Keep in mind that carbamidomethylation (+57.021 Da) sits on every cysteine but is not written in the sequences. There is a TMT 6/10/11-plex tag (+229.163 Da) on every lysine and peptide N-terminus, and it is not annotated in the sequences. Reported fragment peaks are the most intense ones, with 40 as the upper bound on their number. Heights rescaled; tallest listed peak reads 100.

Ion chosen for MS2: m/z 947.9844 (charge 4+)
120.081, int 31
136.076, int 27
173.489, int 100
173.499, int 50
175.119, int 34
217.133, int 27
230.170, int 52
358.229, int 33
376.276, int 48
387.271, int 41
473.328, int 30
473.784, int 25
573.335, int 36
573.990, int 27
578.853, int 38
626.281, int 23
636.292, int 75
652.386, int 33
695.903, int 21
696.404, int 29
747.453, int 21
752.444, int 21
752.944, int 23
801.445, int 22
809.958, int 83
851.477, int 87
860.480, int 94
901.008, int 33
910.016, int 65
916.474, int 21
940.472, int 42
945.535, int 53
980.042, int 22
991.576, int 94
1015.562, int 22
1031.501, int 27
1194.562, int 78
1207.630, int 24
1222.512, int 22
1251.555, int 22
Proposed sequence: TEEKPIFSLDTVASAESMSIYDDIDADVLR
Est. probability: 99%
Elemental formula: C160[13C]8H268N36[15N]2O58S; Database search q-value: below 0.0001; From protein: ATP synthase subunit gamma (ATP5C1, A0A0B8RW24); Location: 198-227
Explained peaks:
b11^2+	860.480
b11-H2O^2+	851.477
b10^2+	809.958
y10	1194.562
b12^2+	910.016
b13^2+	945.535
intact tag	230.170
y3	387.271
b6^2+	578.853
y5	573.335
y1	175.119
b7^2+	652.386
b12-H2O^2+	901.008
imm(F)	120.081
b8^2+ isotope	696.404
y9	1031.501
imm(Y)	136.076
b4^2+	473.784
b9^2+ isotope	752.944
y7	801.445
b15-H2O^2+	1015.562
b14-H2O^2+	980.042
b9^2+	752.444
y8	916.474
b8^2+	695.903

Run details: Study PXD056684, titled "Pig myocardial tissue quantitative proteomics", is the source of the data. The sample was prepared from Sus scrofa domesticus. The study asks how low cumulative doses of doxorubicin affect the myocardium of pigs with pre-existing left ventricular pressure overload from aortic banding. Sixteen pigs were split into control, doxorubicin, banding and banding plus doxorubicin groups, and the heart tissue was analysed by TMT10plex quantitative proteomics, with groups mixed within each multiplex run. Recorded for this sample: strain: Large White; material: myocardial tissue. For digestion, trypsin was used. Fragmentation by HCD; spectra measured on Orbitrap Fusion.